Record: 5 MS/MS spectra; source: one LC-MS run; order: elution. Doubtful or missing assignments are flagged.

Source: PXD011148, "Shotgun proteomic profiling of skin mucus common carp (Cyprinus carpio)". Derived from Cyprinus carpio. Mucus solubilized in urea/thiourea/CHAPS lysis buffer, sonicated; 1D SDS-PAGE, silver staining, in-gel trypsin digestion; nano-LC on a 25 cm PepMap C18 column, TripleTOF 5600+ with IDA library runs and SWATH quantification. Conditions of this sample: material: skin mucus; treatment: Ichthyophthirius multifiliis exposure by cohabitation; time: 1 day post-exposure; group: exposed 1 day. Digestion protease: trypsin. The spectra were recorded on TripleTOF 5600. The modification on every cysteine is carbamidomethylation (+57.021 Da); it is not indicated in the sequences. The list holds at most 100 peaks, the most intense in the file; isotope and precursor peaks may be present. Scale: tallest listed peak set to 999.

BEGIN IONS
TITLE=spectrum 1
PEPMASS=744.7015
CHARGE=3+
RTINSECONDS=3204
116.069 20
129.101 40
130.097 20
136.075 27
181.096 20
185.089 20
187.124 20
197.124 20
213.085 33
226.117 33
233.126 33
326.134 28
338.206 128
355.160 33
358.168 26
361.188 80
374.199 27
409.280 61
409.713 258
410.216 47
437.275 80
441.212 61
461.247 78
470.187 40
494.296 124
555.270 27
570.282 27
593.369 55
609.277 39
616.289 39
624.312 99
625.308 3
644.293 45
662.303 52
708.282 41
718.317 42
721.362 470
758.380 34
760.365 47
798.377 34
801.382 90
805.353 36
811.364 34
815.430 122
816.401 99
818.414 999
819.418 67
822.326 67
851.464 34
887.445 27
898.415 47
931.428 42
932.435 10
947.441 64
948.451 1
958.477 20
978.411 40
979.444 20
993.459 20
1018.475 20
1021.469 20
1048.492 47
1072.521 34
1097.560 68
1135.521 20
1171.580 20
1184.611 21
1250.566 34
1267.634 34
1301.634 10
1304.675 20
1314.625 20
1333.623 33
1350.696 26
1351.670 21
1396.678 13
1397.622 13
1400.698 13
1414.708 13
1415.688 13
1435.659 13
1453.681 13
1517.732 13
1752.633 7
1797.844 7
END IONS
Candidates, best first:
1. [Gln->pyro-Glu]-QLIVGVNKM[Oxidation]DSTEPPYSQAR, high
Mass error: -2.9 ppm
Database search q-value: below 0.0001
Fragment ions: 136.075 -> immonium Y, 338.206 -> b3, 361.188 -> y6^2, 409.280 -> a4, 409.713 -> y7^2, 410.216 -> y7^2 13C, 437.275 -> b4, 461.247 -> y4, 494.296 -> b5, 593.369 -> b6, 624.312 -> y5, 721.362 -> y6, 801.382 -> y7-NH3, 811.364 -> y14-H2O^2, 818.414 -> y7, 819.418 -> y7 13C, 898.415 -> y16^2, 947.441 -> y8, 948.451 -> y8 13C, 1048.492 -> y9, 1097.560 -> b10, 1135.521 -> y10, 1184.611 -> b11, 1250.566 -> y11, 1267.634 -> b12-H2O, 1350.696 -> b13-CH4SO, 1396.678 -> b13-H2O, 1397.622 -> y12, 1414.708 -> b13

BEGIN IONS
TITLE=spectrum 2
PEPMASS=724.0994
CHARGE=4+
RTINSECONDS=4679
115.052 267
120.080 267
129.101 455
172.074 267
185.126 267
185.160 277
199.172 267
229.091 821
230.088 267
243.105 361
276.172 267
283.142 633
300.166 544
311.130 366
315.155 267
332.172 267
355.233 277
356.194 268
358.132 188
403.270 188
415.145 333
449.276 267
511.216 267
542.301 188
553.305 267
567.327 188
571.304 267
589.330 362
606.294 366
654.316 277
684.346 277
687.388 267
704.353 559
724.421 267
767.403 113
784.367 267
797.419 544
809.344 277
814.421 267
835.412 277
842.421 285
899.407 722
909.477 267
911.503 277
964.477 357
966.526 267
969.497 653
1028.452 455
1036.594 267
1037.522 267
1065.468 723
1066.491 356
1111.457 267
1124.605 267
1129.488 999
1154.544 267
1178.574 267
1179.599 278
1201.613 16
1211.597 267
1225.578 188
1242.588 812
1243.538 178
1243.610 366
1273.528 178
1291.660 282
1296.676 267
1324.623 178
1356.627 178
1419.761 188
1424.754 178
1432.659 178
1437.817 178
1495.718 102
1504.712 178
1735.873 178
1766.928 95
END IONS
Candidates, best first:
1. GGNVGDGGGAADRVINQILTEMDGM[Oxidation]SSKK, medium
2. GGNVGDGGGAADRVINQILTEM[Oxidation]DGMSSKK, very low
Same sequence; the site is what is uncertain.
Fragment ions for the leading candidate: 115.052 -> b2, 172.074 -> int(GGG), 449.276 -> y4, 835.412 -> y8-CH4SO, 899.407 -> y8, 1028.452 -> y9, 1066.491 -> b13-H2O, 1129.488 -> y10, 1242.588 -> y11

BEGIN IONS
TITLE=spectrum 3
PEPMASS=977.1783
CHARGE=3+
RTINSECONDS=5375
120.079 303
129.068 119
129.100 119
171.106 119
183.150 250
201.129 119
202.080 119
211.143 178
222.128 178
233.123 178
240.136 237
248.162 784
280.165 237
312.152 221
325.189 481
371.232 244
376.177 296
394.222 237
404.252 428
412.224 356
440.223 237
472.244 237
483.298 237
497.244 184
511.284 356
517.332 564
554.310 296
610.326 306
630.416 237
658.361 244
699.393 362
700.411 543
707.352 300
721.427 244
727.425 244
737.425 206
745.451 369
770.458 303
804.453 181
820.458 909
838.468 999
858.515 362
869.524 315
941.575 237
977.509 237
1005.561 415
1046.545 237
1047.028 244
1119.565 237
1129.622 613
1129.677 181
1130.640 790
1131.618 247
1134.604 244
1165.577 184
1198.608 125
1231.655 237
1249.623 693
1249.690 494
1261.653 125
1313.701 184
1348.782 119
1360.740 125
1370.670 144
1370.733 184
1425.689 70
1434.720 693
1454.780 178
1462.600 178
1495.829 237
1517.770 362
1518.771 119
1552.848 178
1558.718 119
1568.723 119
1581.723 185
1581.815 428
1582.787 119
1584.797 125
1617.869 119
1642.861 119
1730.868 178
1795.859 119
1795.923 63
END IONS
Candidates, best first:
1. EKLEQPIPISNVFGQDEM[Oxidation]IDIIGVTK, high
Mass error: -0.8 ppm
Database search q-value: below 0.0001
Fragment ions: 120.079 -> immonium F, 183.150 -> int(PI-CO), 211.143 -> int(PI), 240.136 -> b2-H2O, 248.162 -> y2, 371.232 -> b3, 404.252 -> y4, 517.332 -> y5, 610.326 -> b5-H2O, 630.416 -> y6, 658.361 -> int(PISNVF), 727.425 -> y7-H2O, 745.451 -> y7, 820.458 -> b7-H2O, 838.468 -> b7, 858.515 -> y8, 941.575 -> y9-CH4SO, 1005.561 -> y9, 1046.545 -> y19^2, 1134.604 -> y10, 1198.608 -> b21-NH3^2, 1231.655 -> b11-H2O, 1249.623 -> y11, 1249.690 -> b11, 1313.701 -> y12-CH4SO, 1434.720 -> y13, 1495.829 -> b13, 1552.848 -> b14, 1581.815 -> y14, 1795.923 -> b16

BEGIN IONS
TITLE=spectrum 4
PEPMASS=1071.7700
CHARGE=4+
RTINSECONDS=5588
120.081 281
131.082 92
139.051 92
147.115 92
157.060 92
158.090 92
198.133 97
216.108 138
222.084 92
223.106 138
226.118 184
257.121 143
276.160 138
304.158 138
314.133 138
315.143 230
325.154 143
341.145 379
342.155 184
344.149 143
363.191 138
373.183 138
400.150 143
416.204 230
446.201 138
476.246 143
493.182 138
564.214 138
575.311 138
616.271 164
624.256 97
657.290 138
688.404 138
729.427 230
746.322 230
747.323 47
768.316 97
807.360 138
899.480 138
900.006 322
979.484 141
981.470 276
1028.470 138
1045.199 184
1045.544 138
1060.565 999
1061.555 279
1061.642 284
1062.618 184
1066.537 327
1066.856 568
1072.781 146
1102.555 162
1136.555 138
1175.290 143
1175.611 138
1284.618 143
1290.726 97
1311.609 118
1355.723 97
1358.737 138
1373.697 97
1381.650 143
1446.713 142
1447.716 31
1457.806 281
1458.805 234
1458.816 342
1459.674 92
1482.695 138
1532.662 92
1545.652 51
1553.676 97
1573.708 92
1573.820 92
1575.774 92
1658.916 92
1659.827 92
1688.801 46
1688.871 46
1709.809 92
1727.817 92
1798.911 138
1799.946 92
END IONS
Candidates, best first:
1. SNTGGQAFPQCVFDHWQILQGDPQDPATKPFQIVAETR, low
Fragment ions: 120.081 -> immonium F, 158.090 -> y1-NH3, 341.145 -> int(DPQ), 400.150 -> b5-NH3, 476.246 -> y4, 575.311 -> y5, 616.271 -> b7, 688.404 -> y6, 746.322 -> b8-NH3, 747.323 -> b8-NH3 13C, 899.480 -> y16^2, 1028.470 -> b18-H2O^2, 1060.565 -> y9, 1457.806 -> y13, 1458.805 -> y13 13C, 1458.816 -> y13 13C

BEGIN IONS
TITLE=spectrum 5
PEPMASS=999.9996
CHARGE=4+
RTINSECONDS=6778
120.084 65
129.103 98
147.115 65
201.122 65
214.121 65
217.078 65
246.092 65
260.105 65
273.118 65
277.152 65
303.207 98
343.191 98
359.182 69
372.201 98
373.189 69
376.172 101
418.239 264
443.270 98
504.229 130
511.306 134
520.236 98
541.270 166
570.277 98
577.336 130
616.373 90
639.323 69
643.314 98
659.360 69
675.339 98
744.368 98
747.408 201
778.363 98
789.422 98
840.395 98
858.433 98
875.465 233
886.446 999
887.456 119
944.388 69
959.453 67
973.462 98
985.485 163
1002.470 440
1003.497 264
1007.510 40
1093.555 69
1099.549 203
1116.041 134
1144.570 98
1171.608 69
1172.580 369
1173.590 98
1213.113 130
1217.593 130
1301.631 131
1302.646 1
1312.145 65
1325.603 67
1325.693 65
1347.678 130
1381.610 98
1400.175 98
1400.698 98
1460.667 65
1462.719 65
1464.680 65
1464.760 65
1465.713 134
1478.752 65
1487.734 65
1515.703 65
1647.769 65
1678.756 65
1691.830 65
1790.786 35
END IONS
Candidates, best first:
1. RGTGGVDTAAVGGVFDISNADRLGFSEVELMQMVVDGVK, fairly high
Mass error: -0.7 ppm
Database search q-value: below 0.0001
Fragment ions: 120.084 -> immonium F, 129.103 -> y1-H2O, 147.115 -> y1, 273.118 -> int(SNA), 303.207 -> y3, 372.201 -> b4, 373.189 -> int(LMQ), 504.229 -> int(LMQM), 541.270 -> b13-H2O^2, 616.373 -> y6, 643.314 -> b7, 744.368 -> b8, 747.408 -> y7, 858.433 -> y8-NH3, 875.465 -> y8, 886.446 -> b10, 887.456 -> b10 13C, 1099.549 -> b13, 1217.593 -> b25^2, 1347.678 -> y12, 1400.175 -> y25^2, 1487.734 -> b30-NH3^2